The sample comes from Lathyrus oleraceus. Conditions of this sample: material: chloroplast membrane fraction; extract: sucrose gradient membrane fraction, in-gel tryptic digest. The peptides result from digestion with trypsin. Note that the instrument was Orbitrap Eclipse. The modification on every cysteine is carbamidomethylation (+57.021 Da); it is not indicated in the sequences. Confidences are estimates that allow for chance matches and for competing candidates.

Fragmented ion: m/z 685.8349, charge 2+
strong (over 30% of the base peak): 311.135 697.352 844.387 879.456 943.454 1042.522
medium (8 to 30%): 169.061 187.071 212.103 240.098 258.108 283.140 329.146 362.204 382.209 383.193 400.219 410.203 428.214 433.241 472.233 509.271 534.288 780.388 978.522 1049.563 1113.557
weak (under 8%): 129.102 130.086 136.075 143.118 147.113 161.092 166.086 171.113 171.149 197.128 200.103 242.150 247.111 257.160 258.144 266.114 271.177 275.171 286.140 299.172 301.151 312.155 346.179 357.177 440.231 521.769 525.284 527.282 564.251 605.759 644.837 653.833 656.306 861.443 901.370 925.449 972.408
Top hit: EGAAVVM(+15.99)YTASQK, 0.99
Mass error: +0.4 ppm; Residues the ladder does not order: E1-G2
Identified fragments: y1 (147.113); y2 (275.171); y3 (362.204); y4 (433.241); y5 (534.288); y6 (697.352); y7 (844.387); y8 (943.454); y8^2+ (472.233); y9 (1042.522); y9^2+ (521.769); y10 (1113.557); b2 (187.071); b3 (258.108); b4 (329.146); b5 (428.214); b6 (527.282); y1-18 (129.102); y1-17 (130.086); y2-18 (257.160); y2-17 (258.144); y7-64 (780.388); y8-64 (879.456); y8-18 (925.449); y8-64^2+ (440.231); y9-64 (978.522); y10-64 (1049.563); b2-18 (169.061); b3-18 (240.098); b4-18 (311.135); b5-18 (410.203); b6-18 (509.271); b7-18 (656.306); a4 (301.151); a5 (400.219); p-64^2+ (653.833); int AV-28 (143.118); int AV (171.113); int GAA (200.103); int AAV (242.150); int VM(+15.99) (247.111); int GAAV (299.172); int VVM(+15.99) (346.179); imm Y (136.075)